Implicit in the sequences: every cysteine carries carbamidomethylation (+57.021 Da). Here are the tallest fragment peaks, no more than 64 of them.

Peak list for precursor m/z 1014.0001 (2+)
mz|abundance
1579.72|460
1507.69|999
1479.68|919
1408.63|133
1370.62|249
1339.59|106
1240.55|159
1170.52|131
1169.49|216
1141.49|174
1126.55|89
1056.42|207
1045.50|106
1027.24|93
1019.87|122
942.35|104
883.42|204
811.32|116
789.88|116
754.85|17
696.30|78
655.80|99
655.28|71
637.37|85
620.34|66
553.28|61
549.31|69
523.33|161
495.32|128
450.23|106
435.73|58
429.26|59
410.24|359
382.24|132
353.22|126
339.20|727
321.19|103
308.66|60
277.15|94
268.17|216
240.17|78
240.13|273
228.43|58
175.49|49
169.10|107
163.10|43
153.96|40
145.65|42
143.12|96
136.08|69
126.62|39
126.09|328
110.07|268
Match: K(+42.01)PAALNMDVTDDGHAIGLF (0.85)
Chemical formula: C89H139N23O29S; Monoisotopic mass: 2025.9830 Da; Explained intensity: 59%; Bond coverage: 9 of 18; From protein: Formate--tetrahydrofolate ligase (fhs, Q99TD2); Residues: 537-555; Organism: Staphylococcus aureus
Assignments:
imm K(ac)-NH3	126.09
a1	143.12
internal PAA	240.13
a2	240.17
b2	268.17
b3-H2O	321.19
b3	339.20
internal PAAL	353.22
a4	382.24
b4	410.24
b5	523.33
b6-NH3	620.34
b6	637.37
b8	883.42
y10	1045.50
y11-H2O	1126.55
b13	1370.62
a14	1479.68
b14	1507.69

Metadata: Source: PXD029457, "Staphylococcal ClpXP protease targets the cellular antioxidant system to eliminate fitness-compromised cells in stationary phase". Sample species: Staphylococcus aureus. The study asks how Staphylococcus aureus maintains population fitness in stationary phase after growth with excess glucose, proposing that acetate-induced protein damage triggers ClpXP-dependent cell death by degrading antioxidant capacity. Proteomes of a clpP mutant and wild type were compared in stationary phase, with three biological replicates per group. Peptides were produced with trypsin as the protease. Tandem mass spectra were obtained on Orbitrap Fusion Lumos.